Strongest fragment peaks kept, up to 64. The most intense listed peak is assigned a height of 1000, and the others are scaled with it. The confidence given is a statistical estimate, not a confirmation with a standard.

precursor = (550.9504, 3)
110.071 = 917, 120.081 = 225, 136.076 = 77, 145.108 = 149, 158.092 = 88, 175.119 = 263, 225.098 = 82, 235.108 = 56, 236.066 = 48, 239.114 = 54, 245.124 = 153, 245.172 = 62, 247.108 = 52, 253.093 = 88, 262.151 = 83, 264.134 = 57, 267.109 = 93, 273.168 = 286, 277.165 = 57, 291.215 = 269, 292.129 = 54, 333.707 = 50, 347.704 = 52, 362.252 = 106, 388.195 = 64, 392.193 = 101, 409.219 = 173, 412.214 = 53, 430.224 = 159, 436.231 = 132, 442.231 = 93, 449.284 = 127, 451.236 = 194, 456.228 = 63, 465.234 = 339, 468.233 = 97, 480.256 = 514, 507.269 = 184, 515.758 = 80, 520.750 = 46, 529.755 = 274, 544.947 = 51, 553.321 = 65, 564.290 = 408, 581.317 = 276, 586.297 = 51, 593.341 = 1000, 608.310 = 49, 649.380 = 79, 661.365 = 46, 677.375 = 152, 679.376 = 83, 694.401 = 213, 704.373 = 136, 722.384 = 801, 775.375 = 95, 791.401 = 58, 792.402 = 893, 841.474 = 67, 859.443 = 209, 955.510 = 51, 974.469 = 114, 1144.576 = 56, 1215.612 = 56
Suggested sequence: (+144.10)-QYAGLDHELAFSR
Match confidence: confident, 99%
Error: +0.6 ppm
Matched intensity: 80%
Cleavages seen: 12 of 12
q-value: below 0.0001
Protein's organism: Mus musculus
Measured neutral mass: 1649.829 Da
Order not shown by the fragments: none
Assignments: 110.071 imm H | 120.081 imm F | 136.076 imm Y | 145.108 intact tag | 158.092 y1-NH3 | 175.119 y1 | 225.098 internal DH-CO | 235.108 internal YA | 239.114 internal HE-CO | 245.124 y2-NH3 | 245.172 a1 | 253.093 internal DH | 262.151 y2 | 267.109 internal HE | 273.168 b1 | 292.129 internal YAG | 392.193 y3-NH3 | 409.219 y3 | 430.224 y7++ | 436.231 b2 | 456.228 b7-H2O++ | 465.234 b7++ | 480.256 y4 | 507.269 b3 | 520.750 b8-H2O++ | 529.755 b8++ | 544.947 prec-H2O+++ | 564.290 b4 | 586.297 b9++ | 593.341 y5 | 608.310 y11++ | 649.380 a5 | 677.375 b5 | 704.373 y6-H2O | 722.384 y6 | 775.375 b6-NH3 | 792.402 b6 | 859.443 y7 | 974.469 y8 | 1144.576 y10 | 1215.612 y11

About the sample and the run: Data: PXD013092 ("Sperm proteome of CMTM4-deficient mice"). Source species: Mus musculus. Conditions of this sample: material: sperm; itraq mix: Cmtm4 knockout and wild type. Enzyme used for proteolysis: trypsin. Instrument | Q Exactive.